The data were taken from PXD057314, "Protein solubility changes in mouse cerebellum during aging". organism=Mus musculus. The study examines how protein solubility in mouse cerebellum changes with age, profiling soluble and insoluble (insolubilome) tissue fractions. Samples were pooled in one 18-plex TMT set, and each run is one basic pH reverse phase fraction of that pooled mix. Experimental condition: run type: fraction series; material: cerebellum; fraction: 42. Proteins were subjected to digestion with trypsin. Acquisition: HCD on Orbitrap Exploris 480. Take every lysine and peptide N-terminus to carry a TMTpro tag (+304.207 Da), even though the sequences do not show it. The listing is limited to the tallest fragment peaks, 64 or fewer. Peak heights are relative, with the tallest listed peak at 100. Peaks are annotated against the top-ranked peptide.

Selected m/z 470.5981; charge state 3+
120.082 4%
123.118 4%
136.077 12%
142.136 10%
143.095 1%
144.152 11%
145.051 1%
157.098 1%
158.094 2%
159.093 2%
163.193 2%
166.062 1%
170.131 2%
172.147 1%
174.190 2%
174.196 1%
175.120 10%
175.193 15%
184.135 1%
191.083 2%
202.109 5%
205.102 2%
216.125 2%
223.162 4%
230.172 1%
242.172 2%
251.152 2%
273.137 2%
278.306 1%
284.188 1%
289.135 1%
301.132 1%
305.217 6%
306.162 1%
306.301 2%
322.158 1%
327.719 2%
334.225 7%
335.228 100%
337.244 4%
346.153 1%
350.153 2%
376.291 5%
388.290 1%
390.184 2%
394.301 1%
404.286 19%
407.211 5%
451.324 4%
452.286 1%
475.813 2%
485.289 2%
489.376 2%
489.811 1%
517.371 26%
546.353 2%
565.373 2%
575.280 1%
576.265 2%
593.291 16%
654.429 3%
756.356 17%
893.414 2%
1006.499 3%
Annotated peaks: [(175.120, "y1"), (306.162, "y2"), (407.211, "y3"), (593.291, "y4"), (756.356, "y5"), (893.414, "y6"), (1006.499, "y7"), (404.286, "b1"), (517.371, "b2"), (654.429, "b3"), (327.719, "b3^2"), (158.094, "y1-NH3"), (289.135, "y2-NH3"), (390.184, "y3-NH3"), (575.280, "y4-H2O"), (576.265, "y4-NH3"), (376.291, "a1"), (489.376, "a2"), (136.077, "immonium Y"), (159.093, "immonium W"), (305.217, "intact tag")]
Match: VLHYWTMR
Conf.: 99%
Lower-ranked matches: none
Modified residues: only the fixed ones | Chemical formula: C60[13C]7H101N15[15N]2O14S | Calculated mass: 1408.7610 Da | Precursor error: +8.1 ppm | Intensity explained: 39% | Protein: Triple functional domain protein (Trio, Q0KL02) | Location: 1123-1130